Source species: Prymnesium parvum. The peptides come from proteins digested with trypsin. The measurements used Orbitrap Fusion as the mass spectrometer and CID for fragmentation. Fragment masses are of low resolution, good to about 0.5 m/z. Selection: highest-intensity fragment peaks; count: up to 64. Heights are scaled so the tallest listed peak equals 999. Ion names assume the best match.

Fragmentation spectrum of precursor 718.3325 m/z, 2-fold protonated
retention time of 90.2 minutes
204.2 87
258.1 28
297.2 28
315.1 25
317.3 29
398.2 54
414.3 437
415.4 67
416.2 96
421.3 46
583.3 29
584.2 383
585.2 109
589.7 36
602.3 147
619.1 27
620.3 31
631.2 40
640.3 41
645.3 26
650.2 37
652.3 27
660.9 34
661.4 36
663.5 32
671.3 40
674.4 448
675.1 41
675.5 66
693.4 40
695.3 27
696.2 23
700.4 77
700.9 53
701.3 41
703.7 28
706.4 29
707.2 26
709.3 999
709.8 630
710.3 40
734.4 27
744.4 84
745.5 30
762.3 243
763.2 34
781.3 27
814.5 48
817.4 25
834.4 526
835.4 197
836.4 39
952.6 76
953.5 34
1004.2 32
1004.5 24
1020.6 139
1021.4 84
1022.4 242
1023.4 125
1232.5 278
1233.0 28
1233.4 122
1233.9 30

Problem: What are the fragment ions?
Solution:
ion	m/z
y2 +GK	204.2
y3 +I	317.3
y4 +P	414.3
y6 +PY	674.4
y7 +C(cam)	834.4
y8 +W	1020.6
b2 +(fo)-QT	258.1
b3 +G	315.1
b4 +T	416.2
b5 +W	602.3
b6 +C(cam)	762.3
b8 +PY	1022.4
b10 +PI	1232.5
y7-NH3	817.4
b3-H2O	297.2
b4-H2O	398.2
b5-H2O	584.2
b6-H2O	744.4
b8-H2O	1004.5
prec-H2O 2+	709.3
y4 isotope	415.4
b6-H2O isotope	745.5
b6 isotope	763.2
y7 isotope	835.4
y8 isotope	1021.4
b8 isotope	1023.4

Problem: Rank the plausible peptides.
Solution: (fo)-QTGTWC(cam)PYPIGK
Estimated probability: 90%

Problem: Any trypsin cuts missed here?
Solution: Zero.

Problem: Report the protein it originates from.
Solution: Uncharacterized protein (AB1Y20_015490, A0AB34K346), residues 121 to 132.

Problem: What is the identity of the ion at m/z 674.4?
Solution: m/z 674.4 is assigned as y6, that is, the last 6 residues (PYPIGK), charge 1+.

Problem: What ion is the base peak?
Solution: m/z 709.3 corresponds to prec-H2O 2+, i.e. the whole peptide after loss of water.